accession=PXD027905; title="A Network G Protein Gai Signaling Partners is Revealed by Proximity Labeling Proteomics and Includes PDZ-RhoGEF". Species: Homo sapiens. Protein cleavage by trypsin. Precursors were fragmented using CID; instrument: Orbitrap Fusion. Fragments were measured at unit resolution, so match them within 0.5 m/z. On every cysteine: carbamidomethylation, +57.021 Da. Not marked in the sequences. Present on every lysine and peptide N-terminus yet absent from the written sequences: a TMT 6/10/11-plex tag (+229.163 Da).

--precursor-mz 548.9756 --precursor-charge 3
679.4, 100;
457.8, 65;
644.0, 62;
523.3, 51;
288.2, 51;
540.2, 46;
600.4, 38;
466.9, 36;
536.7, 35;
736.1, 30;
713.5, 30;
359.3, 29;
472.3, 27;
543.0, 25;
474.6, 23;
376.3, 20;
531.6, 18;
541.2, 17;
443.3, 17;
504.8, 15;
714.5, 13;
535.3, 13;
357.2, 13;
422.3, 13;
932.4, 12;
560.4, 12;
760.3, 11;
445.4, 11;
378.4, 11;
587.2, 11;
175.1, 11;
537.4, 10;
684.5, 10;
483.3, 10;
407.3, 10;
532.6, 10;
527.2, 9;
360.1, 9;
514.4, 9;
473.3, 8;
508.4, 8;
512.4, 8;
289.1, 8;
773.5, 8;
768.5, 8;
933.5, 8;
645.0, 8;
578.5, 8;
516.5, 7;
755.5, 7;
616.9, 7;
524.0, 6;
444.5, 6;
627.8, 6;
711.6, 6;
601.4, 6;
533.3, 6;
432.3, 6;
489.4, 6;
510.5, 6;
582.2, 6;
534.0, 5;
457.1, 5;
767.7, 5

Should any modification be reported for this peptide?
No, none to report.

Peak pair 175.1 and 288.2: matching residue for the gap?
The two peaks differ by 113.1; this matches leucine or isoleucine (L/I), residue mass 113.1.

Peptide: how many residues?
13 amino acid residues.

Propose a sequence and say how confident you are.
1. TQDGETALQLAIR - 0.99

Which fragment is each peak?
175.1: y1+
288.2: y2+
357.2: y6++
359.3: y3+
360.1: y3+ isotope
422.3: b6-H2O++
443.3: y8++
457.8: b7-H2O++
466.9: b7++
472.3: y4+
473.3: y4+ isotope
514.4: b8-H2O++
523.3: b8++
536.7: y10++
543.0: p-H2O+++
578.5: b9-H2O++
587.2: b9++
600.4: y5+
601.4: y5+ isotope
644.0: b10++
679.4: b11++
713.5: y6+
714.5: y6+ isotope
736.1: b12++
760.3: b5+
932.4: b7+
933.5: b7+ isotope

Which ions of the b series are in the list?
b5, b7, b8, b9, b10, b11 and b12.

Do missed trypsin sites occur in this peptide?
No site was missed.